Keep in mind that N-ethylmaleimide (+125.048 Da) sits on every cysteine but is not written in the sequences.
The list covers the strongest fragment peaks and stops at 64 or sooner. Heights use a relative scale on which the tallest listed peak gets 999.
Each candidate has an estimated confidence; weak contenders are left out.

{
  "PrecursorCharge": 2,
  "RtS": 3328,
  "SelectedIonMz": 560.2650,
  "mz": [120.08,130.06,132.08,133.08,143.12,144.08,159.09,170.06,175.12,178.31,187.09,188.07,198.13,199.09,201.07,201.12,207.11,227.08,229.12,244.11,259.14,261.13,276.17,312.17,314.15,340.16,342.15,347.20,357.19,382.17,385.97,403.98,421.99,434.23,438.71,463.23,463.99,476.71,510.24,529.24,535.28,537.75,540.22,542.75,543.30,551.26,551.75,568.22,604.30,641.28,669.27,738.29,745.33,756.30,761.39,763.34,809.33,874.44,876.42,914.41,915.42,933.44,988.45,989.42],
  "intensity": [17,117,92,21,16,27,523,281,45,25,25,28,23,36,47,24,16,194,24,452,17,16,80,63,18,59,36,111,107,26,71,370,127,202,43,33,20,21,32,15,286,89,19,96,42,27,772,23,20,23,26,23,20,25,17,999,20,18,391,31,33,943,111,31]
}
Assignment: WGICTSATR (0.99)
Modified residues: only the fixed ones
Calculated monoisotopic mass: 1118.5179 Da
Error: -2.2 ppm
Bond coverage: 8 of 8
Precursor neutral mass: 1118.515 Da
Fragment ions: {"159.09": "Imm-W", "175.12": "y1", "244.11": "b2", "259.14": "y2-NH3", "276.17": "y2", "314.15": "int IC-CO", "342.15": "int IC", "347.20": "y3", "357.19": "b3", "382.17": "y6^2+", "434.23": "y4", "438.71": "y7^2+", "535.28": "y5", "551.26": "precursor-H2O^2+", "551.75": "precursor-NH3^2+", "745.33": "y6-H2O", "763.34": "y6", "876.42": "y7", "915.42": "y8-H2O", "933.44": "y8"}

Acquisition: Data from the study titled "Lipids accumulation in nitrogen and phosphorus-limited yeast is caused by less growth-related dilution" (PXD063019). Species in the dataset: Yarrowia lipolytica and Rhodotorula toruloides. Experimental condition: strain: IFO0880; material: cells; method: label-free data-dependent acquisition, Orbitrap Fusion Lumos. Protease for the digest: trypsin. Fragmentation type: HCD.